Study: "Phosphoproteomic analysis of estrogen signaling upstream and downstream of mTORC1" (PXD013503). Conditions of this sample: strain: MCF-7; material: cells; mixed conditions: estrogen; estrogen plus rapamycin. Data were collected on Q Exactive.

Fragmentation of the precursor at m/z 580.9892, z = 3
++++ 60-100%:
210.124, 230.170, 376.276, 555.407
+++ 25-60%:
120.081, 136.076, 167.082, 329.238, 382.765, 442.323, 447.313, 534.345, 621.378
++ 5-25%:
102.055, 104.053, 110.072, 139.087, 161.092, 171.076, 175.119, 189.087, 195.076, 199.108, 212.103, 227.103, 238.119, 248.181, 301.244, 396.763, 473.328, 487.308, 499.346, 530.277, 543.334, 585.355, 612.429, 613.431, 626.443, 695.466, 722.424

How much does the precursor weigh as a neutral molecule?
By the relation M = (m/z − 1.00728) × 3, M is 1739.946 Da.

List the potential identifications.
[TMT6plex]-VILAS[Phospho]PETSSAK[TMT6plex] (99%)

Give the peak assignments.
102.055,imm. E
161.092,internal TS-CO
171.076,internal TS-H2O
189.087,internal TS
199.108,internal PE-CO
227.103,internal PE
230.170,intact tag
301.244,a(1)
329.238,b(1)
376.276,y(1)
442.323,b(2)
447.313,y(2)
534.345,y(3)
555.407,b(3)
621.378,y(4)
626.443,b(4)
695.466,b(5)-H3PO4
722.424,y(5)

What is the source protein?
Nuclear receptor subfamily 2 group C member 2 (NR2C2, P49116), residues 64 to 75.

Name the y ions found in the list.
y1, y2, y3, y4 and y5.

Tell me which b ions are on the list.
b1, b2, b3 and b4.